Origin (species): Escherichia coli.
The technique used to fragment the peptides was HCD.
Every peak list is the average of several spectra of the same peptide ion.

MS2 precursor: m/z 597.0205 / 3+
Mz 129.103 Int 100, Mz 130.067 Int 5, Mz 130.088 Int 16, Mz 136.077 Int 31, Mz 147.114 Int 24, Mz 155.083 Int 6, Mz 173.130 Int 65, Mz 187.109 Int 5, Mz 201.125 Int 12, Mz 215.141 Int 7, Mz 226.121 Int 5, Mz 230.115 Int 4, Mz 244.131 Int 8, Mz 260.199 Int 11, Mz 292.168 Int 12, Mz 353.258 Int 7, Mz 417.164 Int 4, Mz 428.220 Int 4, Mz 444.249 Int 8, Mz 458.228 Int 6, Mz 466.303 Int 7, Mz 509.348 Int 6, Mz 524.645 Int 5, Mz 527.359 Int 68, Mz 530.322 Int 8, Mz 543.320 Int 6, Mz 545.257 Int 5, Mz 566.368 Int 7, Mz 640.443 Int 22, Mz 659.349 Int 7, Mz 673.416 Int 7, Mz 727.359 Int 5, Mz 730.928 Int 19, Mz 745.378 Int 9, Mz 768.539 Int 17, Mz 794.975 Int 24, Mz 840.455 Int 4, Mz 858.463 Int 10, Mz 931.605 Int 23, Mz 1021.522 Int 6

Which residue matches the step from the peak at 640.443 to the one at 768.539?
Gap of 128.096 observed, consistent with residue mass 128.095 for lysine (K).

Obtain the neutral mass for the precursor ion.
It is 1788.040 Da, since (m/z − 1.00728) × 3 gives that value.

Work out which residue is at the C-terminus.
Residue: lysine (K).

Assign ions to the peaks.
* 147.114 = y1
* 260.199 = y2
* 527.359 = y5
* 640.443 = y6
* 768.539 = y7
* 931.605 = y8
* 466.303 = y8 2+
* 566.368 = y10 2+
* 673.416 = y12 2+
* 730.928 = y13 2+
* 794.975 = y14 2+
* 530.322 = y14 3+
* 201.125 = b2
* 444.249 = b4
* 543.320 = b5
* 745.378 = b7
* 858.463 = b8
* 1021.522 = b9
* 129.103 = y1-H2O
* 130.088 = y1-NH3
* 840.455 = b8-H2O
* 173.130 = a2
* 155.083 = internal-PG
* 244.131 = internal-KD
* 292.168 = internal-YK
* 417.164 = internal-DVDS
* 458.228 = internal-KDVD
* 136.077 = Y immonium

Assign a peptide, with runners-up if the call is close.
SLKDVDSIYKIPGLLK
Conf.: very high